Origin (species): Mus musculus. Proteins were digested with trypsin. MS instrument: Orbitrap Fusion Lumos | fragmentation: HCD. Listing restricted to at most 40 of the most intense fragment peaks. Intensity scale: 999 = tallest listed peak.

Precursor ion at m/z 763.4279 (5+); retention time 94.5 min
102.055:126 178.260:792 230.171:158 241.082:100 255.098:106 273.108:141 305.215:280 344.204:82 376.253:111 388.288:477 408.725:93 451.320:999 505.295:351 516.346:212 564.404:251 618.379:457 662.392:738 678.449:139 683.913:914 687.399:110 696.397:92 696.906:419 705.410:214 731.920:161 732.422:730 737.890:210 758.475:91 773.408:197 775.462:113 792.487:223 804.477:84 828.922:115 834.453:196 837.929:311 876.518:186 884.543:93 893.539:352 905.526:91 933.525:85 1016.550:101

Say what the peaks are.
102.055,imm. E
305.215,whole tag
376.253,b1
451.320,y1
505.295,b2
564.404,y2
618.379,b3
662.392,b7^2
678.449,y3
687.399,b4-18
705.410,b4
737.890,b8^2
773.408,b9^2
775.462,y4-17
792.487,y4
804.477,internal-EELK(tmtpro)
828.922,b10-18^2
834.453,b5
837.929,b10^2
876.518,y5-17
884.543,y10^2
893.539,y5

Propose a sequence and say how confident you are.
- (tmtpro)-AELSEGK(tmtpro)C(triox)AELEEELK(tmtpro)TVTNNLK(tmtpro) (probable)

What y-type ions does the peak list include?
y1, y2, y3, y4, y5 and y10.

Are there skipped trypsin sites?
Cleavage was missed after K7 and K16, for a total of 2.

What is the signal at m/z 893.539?
What appears at m/z 893.539 is y5, namely the last 5 residues (TNNLK), charge 1+.